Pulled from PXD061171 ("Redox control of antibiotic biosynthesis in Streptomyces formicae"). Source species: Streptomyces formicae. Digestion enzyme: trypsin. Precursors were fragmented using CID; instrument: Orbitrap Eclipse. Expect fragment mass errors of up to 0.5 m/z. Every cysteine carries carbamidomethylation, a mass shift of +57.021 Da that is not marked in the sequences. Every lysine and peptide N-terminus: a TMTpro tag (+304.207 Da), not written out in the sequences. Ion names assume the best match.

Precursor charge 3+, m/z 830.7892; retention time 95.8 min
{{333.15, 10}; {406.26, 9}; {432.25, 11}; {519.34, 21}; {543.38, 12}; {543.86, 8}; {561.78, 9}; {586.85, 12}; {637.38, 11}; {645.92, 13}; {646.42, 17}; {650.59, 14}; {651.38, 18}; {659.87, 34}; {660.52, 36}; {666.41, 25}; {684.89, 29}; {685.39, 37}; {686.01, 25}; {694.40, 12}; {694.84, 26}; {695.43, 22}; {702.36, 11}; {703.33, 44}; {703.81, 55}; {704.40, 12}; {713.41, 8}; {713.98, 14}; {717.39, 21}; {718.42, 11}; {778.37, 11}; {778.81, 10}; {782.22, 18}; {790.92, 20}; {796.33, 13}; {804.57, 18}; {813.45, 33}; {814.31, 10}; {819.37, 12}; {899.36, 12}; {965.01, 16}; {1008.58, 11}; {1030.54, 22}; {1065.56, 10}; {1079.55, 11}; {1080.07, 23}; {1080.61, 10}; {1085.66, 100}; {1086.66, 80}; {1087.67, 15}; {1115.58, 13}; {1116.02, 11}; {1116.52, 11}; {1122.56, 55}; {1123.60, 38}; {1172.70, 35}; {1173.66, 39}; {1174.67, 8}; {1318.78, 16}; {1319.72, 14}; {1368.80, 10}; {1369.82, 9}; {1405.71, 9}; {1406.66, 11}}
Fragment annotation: y(3) 333.15; y(4) 432.25; y(7) 717.39; y(11) 1085.66; y(11) 2+ 543.38; y(12) 1172.70; y(12) 2+ 586.85; y(14) 1368.80; y(14) 2+ 685.39; y(15) 2+ 713.41; b(3) 650.59; b(6) 1008.58; b(7) 1065.56; b(8) 1122.56; b(10) 1318.78; b(10) 2+ 659.87; b(11) 1405.71; b(11) 2+ 703.81; b(18) 2+ 1030.54; b(19) 2+ 1080.07; b(20) 2+ 1115.58; y(8)-NH3 813.45; b(11)-H2O 2+ 694.40; y(7) isotope 718.42; y(8)-NH3 isotope 814.31; y(11) isotope 1086.66; b(8) isotope 1123.60; b(10) isotope 1319.72; y(14) isotope 1369.82
Candidate peptides:
* FVVDENGGPVSPSAITALVASR [0.90]
Molecular formula: C104[13C]7H181N27[15N]2O35; Precursor error: +0.3 ppm; Bonds covered: 10 of 21; Protein's organism: Streptomyces formicae; Specificity: one end was not made by the enzyme